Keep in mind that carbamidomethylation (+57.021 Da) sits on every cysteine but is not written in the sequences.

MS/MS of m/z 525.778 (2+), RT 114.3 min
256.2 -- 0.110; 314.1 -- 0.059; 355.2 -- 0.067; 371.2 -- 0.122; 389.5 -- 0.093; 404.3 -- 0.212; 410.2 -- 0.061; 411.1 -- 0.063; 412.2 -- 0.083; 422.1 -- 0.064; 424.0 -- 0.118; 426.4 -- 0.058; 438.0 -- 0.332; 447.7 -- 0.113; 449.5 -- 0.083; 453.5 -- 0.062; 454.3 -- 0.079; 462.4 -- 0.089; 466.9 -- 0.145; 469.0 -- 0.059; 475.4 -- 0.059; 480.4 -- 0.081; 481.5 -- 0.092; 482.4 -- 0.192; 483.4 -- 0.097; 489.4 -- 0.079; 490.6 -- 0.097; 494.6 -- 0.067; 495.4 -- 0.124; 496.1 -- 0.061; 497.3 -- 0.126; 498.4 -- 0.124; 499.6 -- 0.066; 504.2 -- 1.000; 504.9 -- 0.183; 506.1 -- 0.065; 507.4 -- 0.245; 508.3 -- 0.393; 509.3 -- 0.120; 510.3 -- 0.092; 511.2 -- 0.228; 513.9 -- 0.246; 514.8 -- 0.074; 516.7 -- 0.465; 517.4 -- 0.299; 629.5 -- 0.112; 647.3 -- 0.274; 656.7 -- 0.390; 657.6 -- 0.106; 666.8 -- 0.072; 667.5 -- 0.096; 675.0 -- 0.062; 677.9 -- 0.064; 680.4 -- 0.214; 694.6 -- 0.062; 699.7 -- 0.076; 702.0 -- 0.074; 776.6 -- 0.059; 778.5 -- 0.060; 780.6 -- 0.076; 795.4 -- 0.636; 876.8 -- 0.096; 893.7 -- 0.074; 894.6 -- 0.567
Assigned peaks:
* 404.3 = y3
* 517.4 = y4
* 680.4 = y5
* 795.4 = y6
* 894.6 = y7
* 256.2 = b2
* 371.2 = b3
* 647.3 = b5
* 776.6 = b6
* 516.7 = precursor-H2O 2+
Possible peptides: {"[+43.0058]-IVDYIEQK": "moderate"}
Precursor neutral mass: 1049.541 Da

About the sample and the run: Species: Bacillus subtilis subsp. subtilis str. 168. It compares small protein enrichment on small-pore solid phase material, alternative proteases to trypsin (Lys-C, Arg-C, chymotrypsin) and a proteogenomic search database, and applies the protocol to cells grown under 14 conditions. Enzyme used for proteolysis: trypsin. These are CID spectra. Fragments were measured at unit resolution, so match them within 0.5 m/z.